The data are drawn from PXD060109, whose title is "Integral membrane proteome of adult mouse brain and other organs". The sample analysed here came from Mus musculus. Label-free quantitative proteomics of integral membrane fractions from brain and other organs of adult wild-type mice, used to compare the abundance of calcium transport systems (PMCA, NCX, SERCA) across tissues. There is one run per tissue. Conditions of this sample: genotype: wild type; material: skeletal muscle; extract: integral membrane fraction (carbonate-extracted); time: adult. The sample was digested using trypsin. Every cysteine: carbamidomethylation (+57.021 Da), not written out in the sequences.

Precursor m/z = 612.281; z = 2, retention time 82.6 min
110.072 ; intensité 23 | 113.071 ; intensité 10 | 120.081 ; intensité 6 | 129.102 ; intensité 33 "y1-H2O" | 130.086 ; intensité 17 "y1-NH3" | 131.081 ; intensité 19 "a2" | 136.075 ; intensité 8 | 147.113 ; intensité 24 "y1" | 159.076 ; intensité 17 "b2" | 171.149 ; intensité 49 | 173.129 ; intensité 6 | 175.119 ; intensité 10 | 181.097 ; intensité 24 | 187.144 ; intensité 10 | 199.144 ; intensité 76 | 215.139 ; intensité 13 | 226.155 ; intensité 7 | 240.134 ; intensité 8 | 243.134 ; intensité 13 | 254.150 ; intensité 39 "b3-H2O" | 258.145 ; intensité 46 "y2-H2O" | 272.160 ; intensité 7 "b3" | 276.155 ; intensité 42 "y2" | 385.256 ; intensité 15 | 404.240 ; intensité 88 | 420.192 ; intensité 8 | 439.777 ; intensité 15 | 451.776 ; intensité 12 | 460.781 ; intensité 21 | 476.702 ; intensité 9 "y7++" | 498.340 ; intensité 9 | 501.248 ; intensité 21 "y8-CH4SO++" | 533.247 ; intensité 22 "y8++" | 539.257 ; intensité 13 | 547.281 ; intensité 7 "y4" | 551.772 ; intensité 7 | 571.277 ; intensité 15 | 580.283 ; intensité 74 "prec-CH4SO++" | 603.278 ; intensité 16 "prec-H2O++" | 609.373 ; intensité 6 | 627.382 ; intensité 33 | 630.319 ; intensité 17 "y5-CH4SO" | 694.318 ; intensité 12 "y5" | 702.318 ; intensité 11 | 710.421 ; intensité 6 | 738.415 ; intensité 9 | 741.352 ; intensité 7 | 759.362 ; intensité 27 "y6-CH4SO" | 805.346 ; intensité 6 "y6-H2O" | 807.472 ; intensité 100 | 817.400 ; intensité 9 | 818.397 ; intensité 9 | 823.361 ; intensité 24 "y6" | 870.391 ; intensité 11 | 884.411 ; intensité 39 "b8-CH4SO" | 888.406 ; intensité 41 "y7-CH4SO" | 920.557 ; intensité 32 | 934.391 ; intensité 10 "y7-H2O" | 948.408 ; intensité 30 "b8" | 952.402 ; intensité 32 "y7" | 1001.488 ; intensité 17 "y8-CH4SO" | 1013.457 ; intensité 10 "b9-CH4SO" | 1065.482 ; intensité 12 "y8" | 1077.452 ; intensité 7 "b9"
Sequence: GTLEEM[+15.9949]RDEK
Conf.: almost certain, 99%
Formula: C48H82N14O21S; Bonds covered: 7 of 9; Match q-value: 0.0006; Protein's organism: Mus musculus; Order taken from the database: G1-T2, R7-D8